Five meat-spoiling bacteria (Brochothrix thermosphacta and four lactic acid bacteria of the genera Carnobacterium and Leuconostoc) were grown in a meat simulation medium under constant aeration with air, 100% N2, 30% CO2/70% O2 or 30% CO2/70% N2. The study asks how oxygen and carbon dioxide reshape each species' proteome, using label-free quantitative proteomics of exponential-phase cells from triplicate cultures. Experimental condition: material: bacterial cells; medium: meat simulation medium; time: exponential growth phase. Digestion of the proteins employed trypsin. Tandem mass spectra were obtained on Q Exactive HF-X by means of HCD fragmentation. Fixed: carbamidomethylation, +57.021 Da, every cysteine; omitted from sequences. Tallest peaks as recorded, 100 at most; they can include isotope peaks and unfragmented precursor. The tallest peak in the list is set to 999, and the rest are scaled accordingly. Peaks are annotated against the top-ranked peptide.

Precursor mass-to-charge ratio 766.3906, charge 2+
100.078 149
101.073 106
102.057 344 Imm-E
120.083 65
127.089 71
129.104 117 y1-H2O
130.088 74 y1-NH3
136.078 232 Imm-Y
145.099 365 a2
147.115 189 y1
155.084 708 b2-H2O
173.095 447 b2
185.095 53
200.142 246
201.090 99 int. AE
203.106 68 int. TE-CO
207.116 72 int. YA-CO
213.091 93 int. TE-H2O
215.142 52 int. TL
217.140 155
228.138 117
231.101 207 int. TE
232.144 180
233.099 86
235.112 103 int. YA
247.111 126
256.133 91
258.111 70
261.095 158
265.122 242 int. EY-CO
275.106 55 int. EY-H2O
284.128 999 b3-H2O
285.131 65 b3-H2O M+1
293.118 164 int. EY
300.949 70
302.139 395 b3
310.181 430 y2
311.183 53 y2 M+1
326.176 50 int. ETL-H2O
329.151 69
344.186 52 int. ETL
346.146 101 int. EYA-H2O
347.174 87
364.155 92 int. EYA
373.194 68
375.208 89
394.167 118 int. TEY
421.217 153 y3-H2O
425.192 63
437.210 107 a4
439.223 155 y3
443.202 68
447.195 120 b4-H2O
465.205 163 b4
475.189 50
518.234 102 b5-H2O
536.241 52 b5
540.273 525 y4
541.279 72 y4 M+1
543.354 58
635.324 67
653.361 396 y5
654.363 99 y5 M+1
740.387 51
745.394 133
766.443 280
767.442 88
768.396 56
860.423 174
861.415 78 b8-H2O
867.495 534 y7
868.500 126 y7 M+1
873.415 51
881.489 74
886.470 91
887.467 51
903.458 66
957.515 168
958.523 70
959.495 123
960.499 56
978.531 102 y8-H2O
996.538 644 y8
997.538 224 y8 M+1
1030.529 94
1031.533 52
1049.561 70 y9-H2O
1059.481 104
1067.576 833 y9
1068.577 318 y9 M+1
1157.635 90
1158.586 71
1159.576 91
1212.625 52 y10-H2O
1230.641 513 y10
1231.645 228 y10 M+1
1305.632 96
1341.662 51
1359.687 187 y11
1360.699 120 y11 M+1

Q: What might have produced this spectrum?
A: ATEYAETLLTEYK
Confidence in the match: firm

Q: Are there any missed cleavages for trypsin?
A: There are none.